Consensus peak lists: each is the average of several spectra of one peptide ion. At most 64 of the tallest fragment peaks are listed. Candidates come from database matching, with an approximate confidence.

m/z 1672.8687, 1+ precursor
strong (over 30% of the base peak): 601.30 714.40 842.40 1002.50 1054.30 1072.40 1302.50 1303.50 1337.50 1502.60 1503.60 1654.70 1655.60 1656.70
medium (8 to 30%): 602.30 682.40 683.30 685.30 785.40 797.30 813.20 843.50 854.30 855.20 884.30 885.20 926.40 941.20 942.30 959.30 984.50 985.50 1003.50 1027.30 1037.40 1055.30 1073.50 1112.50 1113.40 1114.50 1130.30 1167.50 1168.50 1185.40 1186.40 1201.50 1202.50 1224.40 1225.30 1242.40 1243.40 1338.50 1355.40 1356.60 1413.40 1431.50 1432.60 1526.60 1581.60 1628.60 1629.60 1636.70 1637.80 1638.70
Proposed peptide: GIAETAQC(cam)GAILGIGGGK
Estimated confidence: very strong, 99%
PTMs: carbamidomethylation on C8
Formula: C70H121N21O24S
Matched intensity: 67%
Bond coverage: 13 of 17
From protein: Glycerol dehydrogenase (gldA, P0A9S5)
Location: 78-95
Organism: Escherichia coli
Order not shown by the fragments: G1-I2, A6-Q7
Ion assignments: y7 = 601.30; y8 = 714.40; y9 = 785.40; y10 = 842.40; y11 = 1002.50; y13 = 1201.50; y14 = 1302.50; y15 = 1431.50; y16 = 1502.60; b10 = 959.30; b11 = 1072.40; b12 = 1185.40; b13 = 1242.40; b14 = 1355.40; b17 = 1526.60; b10-H2O = 941.20; b11-H2O = 1054.30; b12-H2O = 1167.50; b13-H2O = 1224.40; b14-H2O = 1337.50; prec-H2O = 1654.70; y7+i = 602.30; y10+i = 843.50; b10-H2O+i = 942.30; y11+i = 1003.50; b11-H2O+i = 1055.30; b11+i = 1073.50; b12-H2O+i = 1168.50; b12+i = 1186.40; y13+i = 1202.50; b13-H2O+i = 1225.30; b13+i = 1243.40; y14+i = 1303.50; b14-H2O+i = 1338.50; b14+i = 1356.60; y15+i = 1432.60; y16+i = 1503.60

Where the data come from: The material is from Escherichia coli. Fragmentation mode: CID. Fragments were measured at unit resolution, so match them within 0.5 m/z.